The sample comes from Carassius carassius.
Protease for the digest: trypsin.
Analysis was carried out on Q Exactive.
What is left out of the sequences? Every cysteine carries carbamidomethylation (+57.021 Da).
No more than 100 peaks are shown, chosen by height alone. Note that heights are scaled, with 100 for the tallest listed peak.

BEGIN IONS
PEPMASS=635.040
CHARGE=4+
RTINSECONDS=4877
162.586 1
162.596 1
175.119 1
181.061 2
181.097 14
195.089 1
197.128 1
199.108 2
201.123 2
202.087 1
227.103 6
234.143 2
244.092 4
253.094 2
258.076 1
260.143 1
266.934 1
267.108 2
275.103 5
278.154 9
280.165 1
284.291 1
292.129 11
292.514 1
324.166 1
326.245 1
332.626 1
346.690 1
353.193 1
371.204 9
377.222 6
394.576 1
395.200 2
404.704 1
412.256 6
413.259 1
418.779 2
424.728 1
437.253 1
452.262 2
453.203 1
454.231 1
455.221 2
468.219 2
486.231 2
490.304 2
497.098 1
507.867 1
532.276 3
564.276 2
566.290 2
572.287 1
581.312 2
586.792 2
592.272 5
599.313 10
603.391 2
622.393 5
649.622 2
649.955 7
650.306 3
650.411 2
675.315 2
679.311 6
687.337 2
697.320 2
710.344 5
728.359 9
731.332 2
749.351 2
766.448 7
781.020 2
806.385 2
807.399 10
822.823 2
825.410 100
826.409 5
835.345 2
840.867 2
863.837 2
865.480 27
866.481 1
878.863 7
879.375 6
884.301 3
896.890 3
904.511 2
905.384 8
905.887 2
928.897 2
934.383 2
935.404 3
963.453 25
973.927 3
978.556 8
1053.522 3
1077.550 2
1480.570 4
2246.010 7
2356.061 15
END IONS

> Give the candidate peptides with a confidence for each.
{"YQLSVHESDEGNDCHYLLVMK": "99%"}

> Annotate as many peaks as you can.
y20-H2O (2356.061) | b2 (292.129) | y2 (278.154) | b6 (728.359) | y15²⁺ (905.384) | y6 (766.448) | y19 (2246.010) | y3 (377.222) | b2-NH3 (275.103) | y15-NH3²⁺ (896.890) | y8²⁺ (532.276) | y16²⁺ (973.927) | y12-NH3²⁺ (731.332) | y14²⁺ (840.867) | y15²⁺ 13C (905.887) | y11²⁺ (675.315) | y7²⁺ (452.262) | y5 (603.391) | y16³⁺ (649.622) | y4 (490.304) | y19³⁺ (749.351) | internal-LSVH (437.253) | y2-H2O (260.143) | internal-SVH (324.166) | internal-LLV (326.245)

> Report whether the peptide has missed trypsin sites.
Zero.

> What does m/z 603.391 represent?
m/z 603.391: y5, the last 5 residues (LLVMK), charge 1+.